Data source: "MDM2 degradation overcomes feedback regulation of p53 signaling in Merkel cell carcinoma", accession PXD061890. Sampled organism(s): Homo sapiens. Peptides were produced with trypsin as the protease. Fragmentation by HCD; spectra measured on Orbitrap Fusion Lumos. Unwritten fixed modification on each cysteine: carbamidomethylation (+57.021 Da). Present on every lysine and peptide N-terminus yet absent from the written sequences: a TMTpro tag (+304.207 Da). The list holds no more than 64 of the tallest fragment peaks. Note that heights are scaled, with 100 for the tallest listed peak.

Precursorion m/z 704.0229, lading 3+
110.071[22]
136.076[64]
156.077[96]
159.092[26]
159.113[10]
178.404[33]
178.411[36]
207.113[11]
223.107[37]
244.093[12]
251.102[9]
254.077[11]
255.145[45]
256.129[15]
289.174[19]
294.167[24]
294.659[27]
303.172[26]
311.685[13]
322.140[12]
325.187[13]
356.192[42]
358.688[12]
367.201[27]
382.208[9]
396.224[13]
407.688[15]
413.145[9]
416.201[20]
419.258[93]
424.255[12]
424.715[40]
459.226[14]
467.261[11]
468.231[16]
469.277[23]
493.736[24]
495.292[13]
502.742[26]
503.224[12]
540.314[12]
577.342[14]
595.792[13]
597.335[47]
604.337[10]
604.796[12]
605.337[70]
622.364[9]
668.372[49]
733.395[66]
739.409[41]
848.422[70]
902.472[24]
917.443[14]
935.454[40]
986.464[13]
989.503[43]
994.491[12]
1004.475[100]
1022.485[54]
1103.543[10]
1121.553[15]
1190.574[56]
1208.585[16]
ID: NWQDSSVSYAAGALTVH
ID confidence: confident
Modifications: only the fixed ones | Elemental formula: C87[13C]7H141N23[15N]2O30 | Calculated monoisotopic mass: 2109.0452 Da | Matched intensity: 68% | Backbone bonds with an ion: 16 of 16 | From protein: Protein MEMO1 (MEMO1, Q9Y316) | Location: 281-297 | Taxon: Homo sapiens
Fragment ions:
110.071[22] (imm. H)
136.076[64] (imm. Y)
156.077[96] (y1)
159.092[26] (imm. W)
159.113[10] (?)
178.404[33] (?)
178.411[36] (?)
207.113[11] (?)
223.107[37] (internal-SY-CO)
244.093[12] (internal-QD)
251.102[9] (internal-SY)
254.077[11] (?)
255.145[45] (y2)
256.129[15] (?)
289.174[19] (?)
294.167[24] (?)
294.659[27] (?)
303.172[26] (?)
311.685[13] (?)
322.140[12] (internal-SYA)
325.187[13] (?)
356.192[42] (y3)
358.688[12] (?)
367.201[27] (?)
382.208[9] (?)
396.224[13] (?)
407.688[15] (?)
413.145[9] (?)
416.201[20] (?)
419.258[93] (b1)
424.255[12] (?)
424.715[40] (?)
459.226[14] (?)
467.261[11] (?)
468.231[16] (?)
469.277[23] (y4)
493.736[24] (?)
495.292[13] (?)
502.742[26] (?)
503.224[12] (?)
540.314[12] (y5)
577.342[14] (a2)
595.792[13] (?)
597.335[47] (y6)
604.337[10] (?)
604.796[12] (?)
605.337[70] (b2)
622.364[9] (?)
668.372[49] (y7)
733.395[66] (b3)
739.409[41] (y8)
848.422[70] (b4)
902.472[24] (y9)
917.443[14] (b5-H2O)
935.454[40] (b5)
986.464[13] (?)
989.503[43] (y10)
994.491[12] (a6)
1004.475[100] (b6-H2O)
1022.485[54] (b6)
1103.543[10] (b7-H2O)
1121.553[15] (b7)
1190.574[56] (b8-H2O)
1208.585[16] (b8)